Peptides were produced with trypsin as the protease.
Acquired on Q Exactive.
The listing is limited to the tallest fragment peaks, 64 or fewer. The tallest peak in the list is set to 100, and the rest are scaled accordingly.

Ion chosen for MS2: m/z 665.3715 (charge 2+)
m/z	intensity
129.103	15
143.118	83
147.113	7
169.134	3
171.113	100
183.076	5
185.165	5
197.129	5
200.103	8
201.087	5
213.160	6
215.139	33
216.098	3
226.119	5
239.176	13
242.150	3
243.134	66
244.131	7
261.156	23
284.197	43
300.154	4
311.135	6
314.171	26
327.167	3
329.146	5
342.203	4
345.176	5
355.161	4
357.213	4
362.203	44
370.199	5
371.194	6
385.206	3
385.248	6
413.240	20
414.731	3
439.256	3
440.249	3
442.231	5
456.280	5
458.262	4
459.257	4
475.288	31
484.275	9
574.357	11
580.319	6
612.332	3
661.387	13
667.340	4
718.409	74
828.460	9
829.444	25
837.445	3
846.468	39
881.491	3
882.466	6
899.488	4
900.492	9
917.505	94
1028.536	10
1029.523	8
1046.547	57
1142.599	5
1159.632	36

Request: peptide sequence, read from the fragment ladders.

Converting the precursor at m/z 665.3715 (2+) to neutral mass gives 1328.728 Da.

y series read C-terminus first; origin at water plus a proton (19.018):
y1 147.113: +128.095 = K
y2 261.156: +114.043 = N
y3 362.203: +101.047 = T
y4 475.288: +113.085 = L/I
y5 574.357: +99.069 = V
y6 661.387: +87.030 = S
y7 718.409: +57.022 = G
y8 846.468: +128.059 = Q
y9 917.505: +71.037 = A
y10 1046.547: +129.042 = E
y11 1159.632: +113.085 = L/I
Step from the final y ion to the whole peptide (MH+): 170.10 = possibly A + V, or G + L/I (order not shown)

b series from the N-terminal end, starting value H+ (1.007):
b2 171.113: +170.106 = possibly A + V, or G + L/I (order not shown)
b3 284.197: +113.084 = L/I
b4 413.240: +129.043 = E
b5 484.275: +71.035 = A
b6 612.332: +128.057 = Q

Partial sequence: (170.106 Da)LEAQGSVLTNK. Each L may be isoleucine.

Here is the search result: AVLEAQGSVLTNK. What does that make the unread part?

AV accounts for the 170.106 gap (calc. 170.106).
The whole peptide comes to 1328.730 Da, against 1328.728 measured.

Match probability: 0.99
Fragment annotation: 129.103 y1-H2O, 143.118 a2, 147.113 y1, 171.113 b2, 183.076 internal-EA-H2O, 185.165 internal-VL-CO, 197.129 internal-LT-H2O, 200.103 internal-AQ, 201.087 internal-EA, 213.160 internal-VL, 215.139 internal-LT, 216.098 internal-TN, 243.134 internal-LE, 244.131 y2-NH3, 261.156 y2, 284.197 b3, 311.135 internal-EAQ-H2O, 314.171 internal-LEA, 329.146 internal-EAQ, 342.203 internal-VLE, 345.176 y3-NH3, 357.213 internal-GSVL, 362.203 y3, 413.240 b4, 414.731 y8-H2O^2, 442.231 internal-LEAQ, 456.280 a5, 458.262 y4-NH3, 459.257 y9^2, 475.288 y4, 484.275 b5, 574.357 y5, 580.319 y11^2, 612.332 b6, 661.387 y6, 718.409 y7, 828.460 y8-H2O, 829.444 y8-NH3, 837.445 b9-H2O, 846.468 y8, 899.488 y9-H2O, 917.505 y9, 1028.536 y10-H2O, 1029.523 y10-NH3, 1046.547 y10, 1142.599 y11-NH3, 1159.632 y11